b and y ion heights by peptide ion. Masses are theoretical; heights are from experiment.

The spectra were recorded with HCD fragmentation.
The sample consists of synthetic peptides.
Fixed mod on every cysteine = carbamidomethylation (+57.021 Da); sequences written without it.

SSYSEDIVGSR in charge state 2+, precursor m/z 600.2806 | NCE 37
175.071 | 141 (b2)
175.119 | 125 (y1)
262.151 | 45 (y2)
319.172 | 317 (y3)
338.135 | 36 (b3)
418.241 | 317 (y4)
425.167 | 19 (b4)
531.325 | 523 (y5)
646.352 | 472 (y6)
669.236 | 6 (b6)
775.394 | 415 (y7)
862.427 | 999 (y8)
1025.490 | 276 (y9)
1112.522 | 10 (y10)

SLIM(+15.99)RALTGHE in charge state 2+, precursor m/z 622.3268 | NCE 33
148.060 | 999 (y1)
201.123 | 323 (b2)
285.119 | 384 (y2)
342.141 | 225 (y3)
443.188 | 162 (y4)
522.269 | 96 (y9^2)
548.800 | 163 (b10^2)
578.811 | 97 (y10^2)
783.411 | 86 (y7)
801.465 | 263 (b7)
902.513 | 102 (b8)
959.534 | 370 (b9)
1043.530 | 102 (y9)

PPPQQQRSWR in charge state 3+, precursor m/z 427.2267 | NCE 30
175.119 | 45 (y1)
195.113 | 25 (b2)
224.619 | 3 (y3^2)
292.166 | 26 (b3)
361.198 | 6 (y2)
430.728 | 23 (y6^2)
448.230 | 16 (y3)
494.757 | 72 (y7^2)
543.284 | 999 (y8^2)
591.810 | 925 (y9^2)

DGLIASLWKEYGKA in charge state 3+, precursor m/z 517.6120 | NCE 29
173.056 | 89 (b2)
218.150 | 30 (y2)
275.171 | 34 (y3)
286.140 | 318 (b3)
348.190 | 14 (y6^2)
399.224 | 35 (b4)
438.235 | 56 (y4)
441.229 | 49 (y7^2)
497.771 | 70 (y8^2)
541.287 | 278 (y9^2)
567.277 | 43 (y5)
576.806 | 867 (y10^2)
633.348 | 999 (y11^2)
689.890 | 107 (y12^2)
695.372 | 67 (y6)
718.401 | 19 (y13^2)
881.452 | 106 (y7)
994.536 | 24 (y8)
1081.568 | 66 (y9)
1152.605 | 31 (y10)

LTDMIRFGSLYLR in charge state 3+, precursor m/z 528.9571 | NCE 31
175.119 | 40 (y1)
215.139 | 93 (b2)
288.203 | 10 (y2)
326.195 | 2 (y5^2)
330.166 | 25 (b3)
451.266 | 20 (y3)
461.206 | 3 (b4)
506.290 | 35 (y8^2)
511.260 | 2 (b9^2)
562.832 | 91 (y9^2)
564.350 | 9 (y4)
628.353 | 241 (y10^2)
651.382 | 9 (y5)
685.866 | 999 (y11^2)
708.404 | 15 (y6)
736.390 | 795 (y12^2)
855.472 | 20 (y7)
1021.514 | 4 (b9)
1297.661 | 3 (b11)

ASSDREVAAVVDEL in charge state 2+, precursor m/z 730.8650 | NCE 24
132.102 | 94 (y1)
159.076 | 9 (b2)
261.145 | 160 (y2)
376.171 | 278 (y3)
408.696 | 27 (b8^2)
444.215 | 216 (b9^2)
475.240 | 303 (y4)
493.749 | 515 (b10^2)
517.237 | 13 (b5)
543.283 | 189 (b11^2)
574.308 | 120 (y5)
600.796 | 334 (b12^2)
645.345 | 47 (y6)
646.279 | 15 (b6)
651.830 | 28 (y12^2)
665.318 | 274 (b13^2)
716.383 | 44 (y7)
745.348 | 190 (b7)
816.385 | 230 (b8)
887.422 | 508 (b9)
986.490 | 999 (b10)
1085.559 | 571 (b11)
1200.585 | 273 (b12)
1329.628 | 95 (b13)

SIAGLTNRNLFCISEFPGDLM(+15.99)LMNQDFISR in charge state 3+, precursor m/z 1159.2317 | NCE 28
175.119 | 322 (y1)
201.123 | 293 (b2)
262.151 | 516 (y2)
272.160 | 118 (b3)
329.182 | 125 (b4)
375.235 | 201 (y3)
383.198 | 188 (y6^2)
522.303 | 510 (y4)
637.330 | 303 (y5)
674.346 | 287 (b12^2)
765.389 | 293 (y6)
813.458 | 171 (b8)
826.892 | 999 (y14^2)
879.432 | 734 (y7)
900.426 | 170 (y15^2)
927.501 | 225 (b9)
1010.472 | 403 (y8)
1040.585 | 354 (b10)
1103.552 | 314 (b20^2)
1123.556 | 462 (y9)
1187.653 | 798 (b11)
1270.592 | 255 (y10)
1347.684 | 247 (b12)
1460.768 | 311 (b13)
1652.777 | 591 (y14)
1676.842 | 428 (b15)
1823.911 | 270 (b16)

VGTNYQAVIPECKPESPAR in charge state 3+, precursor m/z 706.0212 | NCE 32
157.097 | 54 (b2)
172.108 | 14 (y3^2)
175.119 | 229 (y1)
258.145 | 39 (b3)
328.672 | 20 (y6^2)
343.209 | 29 (y3)
372.188 | 23 (b4)
392.719 | 43 (y7^2)
430.241 | 78 (y4)
472.735 | 95 (y8^2)
535.251 | 39 (b5)
537.256 | 25 (y9^2)
559.283 | 19 (y5)
585.782 | 688 (y10^2)
642.324 | 248 (y11^2)
656.336 | 520 (y6)
663.310 | 24 (b6)
691.858 | 51 (y12^2)
727.377 | 180 (y13^2)
734.347 | 37 (b7)
784.431 | 999 (y7)
791.406 | 76 (y14^2)
872.938 | 60 (y15^2)
944.462 | 105 (y8)
1008.994 | 23 (y18^2)
1073.504 | 57 (y9)
1170.557 | 660 (y10)
1283.641 | 94 (y11)
1382.710 | 33 (y12)
1453.747 | 29 (y13)

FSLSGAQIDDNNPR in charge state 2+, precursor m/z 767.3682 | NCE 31
175.119 | 277 (y1)
235.108 | 639 (b2)
272.172 | 400 (y2)
348.192 | 119 (b3)
386.215 | 130 (y3)
435.224 | 139 (b4)
486.231 | 82 (y8^2)
500.258 | 500 (y4)
563.282 | 119 (b6)
593.776 | 82 (y11^2)
615.284 | 314 (y5)
650.318 | 124 (y12^2)
691.341 | 119 (b7)
730.311 | 999 (y6)
843.396 | 804 (y7)
971.454 | 661 (y8)
1042.491 | 332 (y9)
1099.513 | 780 (y10)
1186.545 | 809 (y11)
1299.629 | 92 (y12)